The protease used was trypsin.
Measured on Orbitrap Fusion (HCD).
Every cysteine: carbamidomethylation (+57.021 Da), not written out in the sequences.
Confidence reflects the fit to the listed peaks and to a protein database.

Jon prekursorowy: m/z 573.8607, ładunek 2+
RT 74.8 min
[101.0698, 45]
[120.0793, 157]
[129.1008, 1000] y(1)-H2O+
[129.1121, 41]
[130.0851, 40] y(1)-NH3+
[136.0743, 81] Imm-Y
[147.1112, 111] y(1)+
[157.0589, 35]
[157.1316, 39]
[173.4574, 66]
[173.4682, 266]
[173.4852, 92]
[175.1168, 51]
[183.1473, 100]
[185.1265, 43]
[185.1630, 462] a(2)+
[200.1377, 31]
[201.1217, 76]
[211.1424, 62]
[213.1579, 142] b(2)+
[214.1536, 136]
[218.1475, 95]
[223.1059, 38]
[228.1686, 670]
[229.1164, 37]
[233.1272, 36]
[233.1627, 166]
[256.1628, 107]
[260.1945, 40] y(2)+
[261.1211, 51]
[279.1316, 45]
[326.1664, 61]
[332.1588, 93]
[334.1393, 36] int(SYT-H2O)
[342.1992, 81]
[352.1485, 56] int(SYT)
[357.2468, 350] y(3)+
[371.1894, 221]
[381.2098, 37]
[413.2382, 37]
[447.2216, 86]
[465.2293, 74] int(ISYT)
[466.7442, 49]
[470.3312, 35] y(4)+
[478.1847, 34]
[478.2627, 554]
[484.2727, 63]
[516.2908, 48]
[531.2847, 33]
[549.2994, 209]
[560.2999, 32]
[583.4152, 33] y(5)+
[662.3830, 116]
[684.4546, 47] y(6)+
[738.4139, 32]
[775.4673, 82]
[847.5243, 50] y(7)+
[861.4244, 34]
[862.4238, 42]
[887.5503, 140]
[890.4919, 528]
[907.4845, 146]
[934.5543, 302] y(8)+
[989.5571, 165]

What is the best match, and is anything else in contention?
VISYTIIPLK
Confidence in the match: 0.99

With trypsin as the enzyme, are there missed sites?
Missed cleavages: none.

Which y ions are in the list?
y1, y2, y3, y4, y5, y6, y7 and y8.